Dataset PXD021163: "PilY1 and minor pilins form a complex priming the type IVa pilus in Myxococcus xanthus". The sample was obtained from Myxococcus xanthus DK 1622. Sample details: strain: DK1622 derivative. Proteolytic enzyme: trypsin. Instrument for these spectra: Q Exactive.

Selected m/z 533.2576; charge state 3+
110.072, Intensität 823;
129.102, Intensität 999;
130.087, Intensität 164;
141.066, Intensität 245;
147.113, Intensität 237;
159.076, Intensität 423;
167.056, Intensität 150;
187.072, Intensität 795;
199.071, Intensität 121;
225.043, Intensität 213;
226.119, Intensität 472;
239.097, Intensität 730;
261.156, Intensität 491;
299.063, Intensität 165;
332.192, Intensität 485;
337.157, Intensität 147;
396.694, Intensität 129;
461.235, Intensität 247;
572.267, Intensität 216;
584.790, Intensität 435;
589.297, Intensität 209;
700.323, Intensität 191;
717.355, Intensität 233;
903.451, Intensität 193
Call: ADTAAHQSVQQEANK
Confidence in the match: 0.99
Not ruled out: nothing close
PTMs: none; Calculated mass: 1596.7492 Da; Precursor error: +1.1 ppm; Explained intensity: 72%; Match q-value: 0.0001; Protein's organism: Myxococcus xanthus; Precursor neutral mass: 1596.751 Da; Order taken from the database: A1-D2, T3-A5, H6-Q7, S8-V9
Annotated peaks:
147.113 → y1
261.156 → y2
332.192 → y3
461.235 → y4
589.297 → y5
717.355 → y6
903.451 → y8
584.790 → y10++
187.072 → b2
129.102 → y1-H2O
130.087 → y1-NH3
572.267 → y5-NH3
700.323 → y6-NH3
159.076 → a2
110.072 → immonium H